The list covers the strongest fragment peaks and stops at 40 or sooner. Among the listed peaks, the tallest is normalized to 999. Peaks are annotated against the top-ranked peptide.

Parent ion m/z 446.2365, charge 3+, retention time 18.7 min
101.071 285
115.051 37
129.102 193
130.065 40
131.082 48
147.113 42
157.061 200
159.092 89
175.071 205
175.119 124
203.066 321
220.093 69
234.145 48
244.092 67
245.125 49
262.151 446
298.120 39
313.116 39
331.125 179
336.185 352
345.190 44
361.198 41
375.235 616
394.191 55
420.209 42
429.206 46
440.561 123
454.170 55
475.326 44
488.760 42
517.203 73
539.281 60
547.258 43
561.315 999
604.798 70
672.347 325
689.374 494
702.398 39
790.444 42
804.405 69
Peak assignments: 147.113: y1+ +K | 234.145: y2+ +S | 475.326: y4+ +KL | 790.444: y6+ +WE | 488.760: y8++ +AD | 539.281: y9++ +T | 604.798: y10++ +M | 547.258: b5+ | 129.102: y1-H2O+ | 440.561: precursor-NH3+++ | 159.092: Imm-W
Shortlist:
1. KMTADWEKLSK (0.90)
Mods: none
Share of listed intensity explained: 13%
Backbone bonds with an ion: 7 of 10
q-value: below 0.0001
Protein: Outer membrane protein (Celly_1457, F0RIF3)
Location: 265-275
Taxon: Cellulophaga lytica
Precursor neutral mass: 1335.688 Da
Order not shown by the fragments: A4-D5, W6-E7, K8-L9
Likely interfering peptide: SDQWISR/2 at m/z 446.22, with 175.119: y1+ | 203.066: b2+ | 262.151: y2+ | 331.125: b3+ | 375.235: y3+ | 517.203: b4+ | 561.315: y4+ | 689.374: y5+ | 804.405: y6+

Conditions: Organisms in this study: Cellulophaga lytica and Pseudosulfitobacter pseudonitzschiae. Conditions of this sample: material: cells from agar colonies; medium: RMAR agar (1.2% agar). Proteins were subjected to digestion with trypsin. Setup: Orbitrap Exploris 480, HCD.